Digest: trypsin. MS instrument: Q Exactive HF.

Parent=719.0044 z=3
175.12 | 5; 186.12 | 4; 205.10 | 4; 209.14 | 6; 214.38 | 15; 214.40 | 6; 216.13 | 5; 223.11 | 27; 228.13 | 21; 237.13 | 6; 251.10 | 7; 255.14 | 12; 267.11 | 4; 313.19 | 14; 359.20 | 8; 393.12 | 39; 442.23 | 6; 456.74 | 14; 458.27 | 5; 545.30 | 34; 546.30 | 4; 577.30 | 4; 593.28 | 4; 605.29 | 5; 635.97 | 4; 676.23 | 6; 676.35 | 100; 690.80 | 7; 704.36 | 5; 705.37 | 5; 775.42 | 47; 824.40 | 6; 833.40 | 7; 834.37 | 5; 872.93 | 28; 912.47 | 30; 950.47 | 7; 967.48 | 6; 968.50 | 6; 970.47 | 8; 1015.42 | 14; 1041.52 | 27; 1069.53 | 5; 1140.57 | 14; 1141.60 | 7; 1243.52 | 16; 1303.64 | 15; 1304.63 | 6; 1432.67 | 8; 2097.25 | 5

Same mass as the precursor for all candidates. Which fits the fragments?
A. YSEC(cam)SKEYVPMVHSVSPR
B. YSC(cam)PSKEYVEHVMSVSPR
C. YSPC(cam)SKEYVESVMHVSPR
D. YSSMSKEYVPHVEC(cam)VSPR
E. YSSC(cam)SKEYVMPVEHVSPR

Best fit: B
Tally of matched b and y ions: 8 for A, 18 for B, 13 for C, 4 for D and 4 for E.

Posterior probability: 99%
Ions assigned: 676.35 [y6], 775.42 [y7], 393.12 [b3-H2O], 545.30 [y5], 912.47 [y8], 872.93 [y15++], 1041.52 [y9], 223.11 [a2], 1243.52 [b10], 1303.64 [y11], 456.74 [y8++], 313.19 [internal-PSK], 1140.57 [y10], 1015.42 [b8], 255.14 [y2-NH3], 359.20 [y3], 1432.67 [y12], 251.10 [b2], 690.80 [b11++], 824.40 [y14++], 209.14 [internal-HV-CO], 237.13 [internal-HV], 442.23 [internal-PSKE], 605.29 [internal-PSKEY], 704.36 [internal-PSKEYV], 175.12 [y1], 458.27 [y4], 216.13 [internal-SK], 267.11 [internal-EH]